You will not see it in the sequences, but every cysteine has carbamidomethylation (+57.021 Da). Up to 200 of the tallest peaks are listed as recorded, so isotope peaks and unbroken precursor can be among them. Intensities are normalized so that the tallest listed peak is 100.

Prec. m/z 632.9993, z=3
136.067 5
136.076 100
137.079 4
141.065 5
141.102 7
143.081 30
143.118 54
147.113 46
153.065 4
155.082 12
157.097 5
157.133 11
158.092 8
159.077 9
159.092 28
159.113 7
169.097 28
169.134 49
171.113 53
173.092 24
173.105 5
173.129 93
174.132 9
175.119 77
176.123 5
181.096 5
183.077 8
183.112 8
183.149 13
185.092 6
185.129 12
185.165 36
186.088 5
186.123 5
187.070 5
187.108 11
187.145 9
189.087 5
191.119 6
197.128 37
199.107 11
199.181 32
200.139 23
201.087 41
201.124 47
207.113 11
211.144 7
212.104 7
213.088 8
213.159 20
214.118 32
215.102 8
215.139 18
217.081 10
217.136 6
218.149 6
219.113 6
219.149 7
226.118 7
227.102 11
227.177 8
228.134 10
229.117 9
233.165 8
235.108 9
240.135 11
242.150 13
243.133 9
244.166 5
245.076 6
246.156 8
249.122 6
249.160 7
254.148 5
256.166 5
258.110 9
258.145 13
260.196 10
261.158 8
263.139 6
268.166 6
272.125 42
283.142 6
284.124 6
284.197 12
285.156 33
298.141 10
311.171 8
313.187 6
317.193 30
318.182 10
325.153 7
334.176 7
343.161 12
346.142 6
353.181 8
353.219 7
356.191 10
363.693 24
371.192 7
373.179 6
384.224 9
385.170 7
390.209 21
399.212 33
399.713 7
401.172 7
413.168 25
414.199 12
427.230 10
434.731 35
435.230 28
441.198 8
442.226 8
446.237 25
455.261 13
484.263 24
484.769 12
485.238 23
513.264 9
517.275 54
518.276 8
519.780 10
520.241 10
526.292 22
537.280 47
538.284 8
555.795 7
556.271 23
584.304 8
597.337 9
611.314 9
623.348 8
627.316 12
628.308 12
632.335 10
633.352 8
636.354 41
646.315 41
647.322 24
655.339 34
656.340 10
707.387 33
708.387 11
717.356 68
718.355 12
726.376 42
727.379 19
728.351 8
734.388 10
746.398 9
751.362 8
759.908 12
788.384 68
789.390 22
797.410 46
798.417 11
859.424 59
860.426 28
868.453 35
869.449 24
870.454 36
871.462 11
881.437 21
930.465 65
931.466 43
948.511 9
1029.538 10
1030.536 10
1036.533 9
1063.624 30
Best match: VAAEAAAAAAAVAAAAEAEAAR [0.99]
Precursor error: +3.1 ppm; Cleavages seen: 20 of 21; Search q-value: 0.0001; From protein: Uncharacterized protein (PANT1444_LOCUS1936, A0A7S0H7E6); Location: 69-90; Species: Phaeocystis antarctica
Peak labels: 175.119 is y1 | 246.156 is y2 | 317.193 is y3 | 446.237 is y4 | 517.275 is y5 | 646.315 is y6 | 717.356 is y7 | 788.384 is y8 | 859.424 is y9 | 930.465 is y10 | 1029.538 is y11 | 171.113 is b2 | 242.150 is b3 | 371.192 is b4 | 442.226 is b5 | 513.264 is b6 | 584.304 is b7 | 655.339 is b8 | 726.376 is b9 | 797.410 is b10 | 868.453 is b11 | 158.092 is y1-NH3 | 628.308 is y6-H2O | 353.181 is b4-H2O | 143.118 is a2 | 627.316 is precursor-NH3³⁺ | 214.118 is internal AAA | 272.125 is internal AAE | 285.156 is internal AAAA | 313.187 is internal AAAV | 343.161 is internal AAEA | 176.123 is y1 iso1 | 518.276 is y5 iso1 | 647.322 is y6 iso1 | 656.340 is b8 iso1 | 718.355 is y7 iso1 | 727.379 is b9 iso1 | 789.390 is y8 iso1 | 798.417 is b10 iso1 | 860.426 is y9 iso1 | 869.449 is b11 iso1 | 931.466 is y10 iso1 | 1030.536 is y11 iso1

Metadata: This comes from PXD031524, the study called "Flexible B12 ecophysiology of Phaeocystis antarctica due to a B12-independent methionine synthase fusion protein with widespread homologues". In terms of species, the sample is from Phaeocystis antarctica. The digesting enzyme was trypsin. Instrument | Q Exactive.